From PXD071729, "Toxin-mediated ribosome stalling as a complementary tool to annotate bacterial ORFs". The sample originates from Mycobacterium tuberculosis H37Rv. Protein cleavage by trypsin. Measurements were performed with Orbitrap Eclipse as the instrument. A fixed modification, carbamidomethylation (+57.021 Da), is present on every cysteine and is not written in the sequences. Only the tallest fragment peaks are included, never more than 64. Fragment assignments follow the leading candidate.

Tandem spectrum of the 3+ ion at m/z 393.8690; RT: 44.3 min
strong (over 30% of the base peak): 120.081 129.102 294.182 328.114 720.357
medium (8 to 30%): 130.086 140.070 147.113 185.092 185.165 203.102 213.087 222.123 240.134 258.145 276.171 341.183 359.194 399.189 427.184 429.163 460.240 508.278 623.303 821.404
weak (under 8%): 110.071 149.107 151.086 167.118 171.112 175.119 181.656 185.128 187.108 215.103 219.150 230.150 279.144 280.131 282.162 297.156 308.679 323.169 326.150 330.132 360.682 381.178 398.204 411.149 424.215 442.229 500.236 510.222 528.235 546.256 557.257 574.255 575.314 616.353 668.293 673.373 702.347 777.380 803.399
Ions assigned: y(1)-H2O at 129.102; y(2) at 294.182; y(6) at 720.357; internal-PDD at 328.114; imm(F) at 120.081; internal-EK-H2O at 240.134; a(2) at 203.102; y(1) at 147.113; y(1)-NH3 at 130.086; internal-PDDV at 427.184; y(4) at 508.278; b(3) at 359.194; y(7) at 821.404; internal-EK at 258.145; b(3)-H2O at 341.183; b(2)-H2O at 213.087; b(4) at 460.240; y(5) at 623.303; internal-TPDD at 429.163; y(2)-H2O at 276.171; internal-DV-CO at 187.108; b(4)-H2O at 442.229; y(6)++ at 360.682; internal-PDDVF at 574.255; internal-DDV at 330.132; y(7)-H2O at 803.399; y(6)-H2O at 702.347; internal-KT at 230.150; internal-DV at 215.103
Interpretation: TEKTPDDVFK
Chance of being right: 0.99
Mods: none
Formula: C52H82N12O19
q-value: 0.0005
Source protein: Glutamine synthetase (glnA1, P9WN39)
Location: 2-11
Taxon: Mycobacterium tuberculosis
Measured neutral mass: 1178.585 Da
Order not fixed by the main ion series: T1-K3, D7-V8